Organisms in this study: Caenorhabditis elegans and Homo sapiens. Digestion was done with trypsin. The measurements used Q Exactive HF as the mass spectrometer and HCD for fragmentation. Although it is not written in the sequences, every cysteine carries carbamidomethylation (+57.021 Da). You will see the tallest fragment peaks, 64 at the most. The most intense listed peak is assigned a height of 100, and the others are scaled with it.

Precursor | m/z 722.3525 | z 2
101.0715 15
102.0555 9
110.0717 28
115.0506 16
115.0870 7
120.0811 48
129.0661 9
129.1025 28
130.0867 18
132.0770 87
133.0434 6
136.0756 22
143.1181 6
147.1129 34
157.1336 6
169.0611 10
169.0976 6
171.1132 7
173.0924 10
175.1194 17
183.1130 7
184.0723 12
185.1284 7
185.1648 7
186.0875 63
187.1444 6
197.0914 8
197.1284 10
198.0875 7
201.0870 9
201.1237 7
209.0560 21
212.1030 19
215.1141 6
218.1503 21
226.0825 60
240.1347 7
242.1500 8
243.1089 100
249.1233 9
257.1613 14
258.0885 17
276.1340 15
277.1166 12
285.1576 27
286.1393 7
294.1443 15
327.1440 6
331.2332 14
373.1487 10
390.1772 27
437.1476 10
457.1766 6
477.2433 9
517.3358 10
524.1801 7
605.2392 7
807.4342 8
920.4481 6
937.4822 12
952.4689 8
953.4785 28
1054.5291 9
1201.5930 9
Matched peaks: y(1) +K 147.1129; y(2) +A 218.1503; y(3) +L 331.2332; y(5) +SV 517.3358; y(8) +P[Oxidation]CY 953.4785; y(8)^2 477.2433; y(9) +T 1054.5291; y(10) +F 1201.5930; b(2) +NQ 243.1089; b(3) +F 390.1772; y(1)-H2O 129.1025; y(1)-NH3 130.0867; y(2)-NH3 201.1237; b(2)-NH3 226.0825; b(3)-NH3 373.1487; a(2) 215.1141; internal LA-CO 157.1336; internal LA 185.1284; internal FT 249.1233; internal QF 276.1340; internal P[Oxidation]CY 437.1476; internal P[Oxidation]CYS 524.1801; imm. Q 101.0715; imm. F 120.0811; imm. C(cam) 133.0434; imm. Y 136.0756
Proposed peptide: NQFTP[Oxidation]CYSVLAK, favoured